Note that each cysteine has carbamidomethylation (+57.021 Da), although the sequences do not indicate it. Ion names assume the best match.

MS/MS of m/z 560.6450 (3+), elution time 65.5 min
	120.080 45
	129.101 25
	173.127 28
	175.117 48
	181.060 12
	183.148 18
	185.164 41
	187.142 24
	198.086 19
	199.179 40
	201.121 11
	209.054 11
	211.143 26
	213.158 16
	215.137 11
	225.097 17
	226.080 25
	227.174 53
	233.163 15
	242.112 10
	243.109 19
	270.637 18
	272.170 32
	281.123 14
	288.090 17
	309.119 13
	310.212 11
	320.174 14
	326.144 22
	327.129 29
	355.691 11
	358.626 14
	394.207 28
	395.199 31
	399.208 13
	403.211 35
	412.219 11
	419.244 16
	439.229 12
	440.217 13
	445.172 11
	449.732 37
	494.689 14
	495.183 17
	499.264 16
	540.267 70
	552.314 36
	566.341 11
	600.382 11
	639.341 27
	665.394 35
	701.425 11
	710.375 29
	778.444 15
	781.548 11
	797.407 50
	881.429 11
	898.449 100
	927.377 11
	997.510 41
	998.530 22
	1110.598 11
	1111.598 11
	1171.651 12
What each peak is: 173.127: internal VT-CO, 175.117: y1, 185.164: internal LV-CO, 187.142: internal TI-CO, 199.179: internal II-CO, 201.121: internal VT, 213.158: internal LV, 215.137: internal TI, 225.097: b2-H2O, 226.080: b2-NH3, 227.174: internal II, 243.109: b2, 270.637: y4 2+, 272.170: y2, 320.174: y5 2+, 326.144: b3-H2O, 327.129: b3-NH3, 355.691: y6 2+, 399.208: y7 2+, 403.211: y3, 439.229: b4-H2O, 440.217: b4-NH3, 449.732: y8 2+, 499.264: y9 2+, 540.267: y4, 552.314: b5-H2O, 639.341: y5, 665.394: b6-H2O, 710.375: y6, 797.407: y7, 881.429: y8-NH3, 898.449: y8, 997.510: y9, 1110.598: y10, 1111.598: y10 13C
Potential peptides:
- QNTIILVTSAVHMPR (confidence 99%)
Molecular formula: C73H126N22O21S | Calculated mass: 1678.9189 Da | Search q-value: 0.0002 | Protein match: DUF218 domain-containing protein (NITMOv2_4013, A0A0K2GIF6) | Protein's organism: Nitrospira moscoviensis | Observed mass: 1678.913 Da

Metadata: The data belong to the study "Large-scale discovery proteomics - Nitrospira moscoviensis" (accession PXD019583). The sample was sourced from Nitrospira moscoviensis. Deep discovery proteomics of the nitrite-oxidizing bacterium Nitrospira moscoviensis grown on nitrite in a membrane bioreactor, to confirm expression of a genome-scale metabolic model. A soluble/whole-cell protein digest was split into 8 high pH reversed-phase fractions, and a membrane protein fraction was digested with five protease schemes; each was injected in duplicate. The sample: run type: fraction series; strain: M-1; genome: NZ_CP011801.1; material: cells; medium: NOB mineral salts medium with nitrite; setting: membrane bioreactor, steady state; extract: soluble protein fraction, high pH reversed-phase fractionated; fraction: high pH fraction 7. Digestion of the proteins employed trypsin. The data come from Q Exactive.